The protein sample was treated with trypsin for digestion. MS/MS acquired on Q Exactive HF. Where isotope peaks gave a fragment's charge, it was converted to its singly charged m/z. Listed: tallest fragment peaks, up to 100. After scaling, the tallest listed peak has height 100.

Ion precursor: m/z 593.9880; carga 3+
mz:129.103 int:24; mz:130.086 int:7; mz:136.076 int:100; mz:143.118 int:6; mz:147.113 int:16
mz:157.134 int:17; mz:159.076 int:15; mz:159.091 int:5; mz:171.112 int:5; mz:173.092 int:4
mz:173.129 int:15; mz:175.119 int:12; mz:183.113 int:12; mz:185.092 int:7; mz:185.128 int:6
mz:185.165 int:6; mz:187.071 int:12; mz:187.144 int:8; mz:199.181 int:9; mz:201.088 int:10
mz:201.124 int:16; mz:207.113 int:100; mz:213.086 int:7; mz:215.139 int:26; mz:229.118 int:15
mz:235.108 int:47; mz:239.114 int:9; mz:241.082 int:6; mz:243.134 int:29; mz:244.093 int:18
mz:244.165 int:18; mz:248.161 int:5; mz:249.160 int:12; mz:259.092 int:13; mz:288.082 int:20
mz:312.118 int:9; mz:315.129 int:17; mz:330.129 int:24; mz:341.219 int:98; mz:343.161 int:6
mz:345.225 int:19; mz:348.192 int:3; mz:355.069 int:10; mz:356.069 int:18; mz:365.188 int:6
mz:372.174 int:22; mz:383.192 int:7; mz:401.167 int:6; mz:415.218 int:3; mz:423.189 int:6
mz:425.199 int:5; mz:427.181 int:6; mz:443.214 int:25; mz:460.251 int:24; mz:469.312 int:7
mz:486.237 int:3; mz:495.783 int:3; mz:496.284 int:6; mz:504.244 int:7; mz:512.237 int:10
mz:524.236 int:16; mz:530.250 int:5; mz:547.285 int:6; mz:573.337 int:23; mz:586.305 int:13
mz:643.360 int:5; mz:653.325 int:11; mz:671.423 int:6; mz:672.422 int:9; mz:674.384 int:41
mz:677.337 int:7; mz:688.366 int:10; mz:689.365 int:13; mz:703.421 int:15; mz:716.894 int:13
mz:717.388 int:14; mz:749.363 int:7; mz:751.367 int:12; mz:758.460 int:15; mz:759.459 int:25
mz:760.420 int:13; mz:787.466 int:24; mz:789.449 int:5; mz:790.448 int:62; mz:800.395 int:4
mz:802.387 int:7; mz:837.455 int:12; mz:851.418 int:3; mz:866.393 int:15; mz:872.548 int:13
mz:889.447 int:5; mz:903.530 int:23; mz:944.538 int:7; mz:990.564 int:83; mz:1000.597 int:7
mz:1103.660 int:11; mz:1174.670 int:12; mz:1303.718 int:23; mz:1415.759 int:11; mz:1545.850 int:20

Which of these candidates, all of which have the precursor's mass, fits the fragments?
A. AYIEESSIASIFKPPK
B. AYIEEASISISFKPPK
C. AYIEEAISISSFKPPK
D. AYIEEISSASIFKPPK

Result: C, AYIEEAISISSFKPPK. b and y ions that find a matching peak: 11 for A, 14 for B, 17 for C and 11 for D.

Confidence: near certain
Peak labels: y1-H2O = 129.103; y1-NH3 = 130.086; imm Y = 136.076; y1 = 147.113; internal AI-CO = 157.134; y3^2+ = 171.112; internal EA-CO = 173.092; internal IS-CO = 173.129; internal IS-H2O = 183.113; internal AI = 185.128; internal EA = 201.088; internal IS = 201.124; a2 = 207.113; internal IE-CO = 215.139; b2 = 235.108; internal EE-H2O = 241.082; internal IE = 243.134; y2 = 244.165; internal EE = 259.092; internal EEA-H2O = 312.118; internal EEA = 330.129; y3 = 341.219; b3 = 348.192; internal IEE = 372.174; internal IEEA = 443.214; y4 = 469.312; y9^2+ = 495.783; y12-H2O^2+ = 643.360; y6 = 703.421; y13^2+ = 716.894; y7 = 790.448; y8 = 903.530; y9 = 990.564; y10 = 1103.660; y11 = 1174.670; y12 = 1303.718; y13-NH3 = 1415.759; y14 = 1545.850